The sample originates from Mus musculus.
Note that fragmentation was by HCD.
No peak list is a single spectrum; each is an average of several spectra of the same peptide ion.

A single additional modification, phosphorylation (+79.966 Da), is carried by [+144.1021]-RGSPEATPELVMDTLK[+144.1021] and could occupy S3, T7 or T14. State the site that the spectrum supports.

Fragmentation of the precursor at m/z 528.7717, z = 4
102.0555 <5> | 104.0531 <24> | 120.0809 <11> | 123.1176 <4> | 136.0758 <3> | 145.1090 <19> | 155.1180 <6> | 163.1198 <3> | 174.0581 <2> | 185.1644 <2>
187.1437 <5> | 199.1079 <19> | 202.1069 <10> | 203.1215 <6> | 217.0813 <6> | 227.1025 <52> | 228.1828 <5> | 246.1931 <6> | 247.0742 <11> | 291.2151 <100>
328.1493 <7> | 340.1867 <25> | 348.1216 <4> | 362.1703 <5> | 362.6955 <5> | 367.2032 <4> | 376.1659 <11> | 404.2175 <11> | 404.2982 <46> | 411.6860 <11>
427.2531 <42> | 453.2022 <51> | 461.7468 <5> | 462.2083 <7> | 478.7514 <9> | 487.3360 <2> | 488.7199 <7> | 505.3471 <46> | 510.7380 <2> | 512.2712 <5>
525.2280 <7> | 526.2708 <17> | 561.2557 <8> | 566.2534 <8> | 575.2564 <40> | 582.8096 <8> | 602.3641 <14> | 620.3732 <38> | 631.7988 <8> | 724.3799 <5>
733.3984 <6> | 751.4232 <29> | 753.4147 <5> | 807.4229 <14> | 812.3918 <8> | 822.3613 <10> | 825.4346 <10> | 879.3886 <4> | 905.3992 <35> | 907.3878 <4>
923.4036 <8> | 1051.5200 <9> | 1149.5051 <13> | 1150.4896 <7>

The modified site is S3, giving [+144.1021]-RGS[+79.9663]PEATPELVMDTLK[+144.1021]. Fits S3, not T7: b5²⁺ at 376.1659, b6²⁺ at 411.6860 and b6 at 822.3613. Fits S3, not T14: y3 at 505.3471, b9²⁺ at 575.2564 and y4 at 620.3732.

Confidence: confident, 99%
Fragment ions: y1 (291.2151), int(PE) (227.1025), b7-H2O²⁺ (453.2022), y2 (404.2982), y3 (505.3471), b3-H3PO4 (427.2531), b9²⁺ (575.2564), y4 (620.3732), b7-H2O (905.3992), int(PEL) (340.1867), immonium M (104.0531), whole tag (145.1090), int(TP) (199.1079), b9-H3PO4²⁺ (526.2708), y4-H2O (602.3641), b9 (1149.5051), b5²⁺ (376.1659), int(MD) (247.0742), b6²⁺ (411.6860), b6 (822.3613), b7-H3PO4 (825.4346), b9-H3PO4 (1051.5200), b10-H3PO4²⁺ (582.8096), b9-H2O²⁺ (566.2534), b7 (923.4036), b10²⁺ (631.7988), b9 M+1 (1150.4896), b3 (525.2280), b7²⁺ (462.2083), int(TPE) (328.1493), y5-H2O (733.3984), int(DT) (217.0813), b6-H3PO4 (724.3799), b6-H3PO4²⁺ (362.6955), immonium E (102.0555), b8-H3PO4²⁺ (461.7468), int(MDT) (348.1216), y5-H2O²⁺ (367.2032), b8²⁺ (510.7380), y3-H2O (487.3360)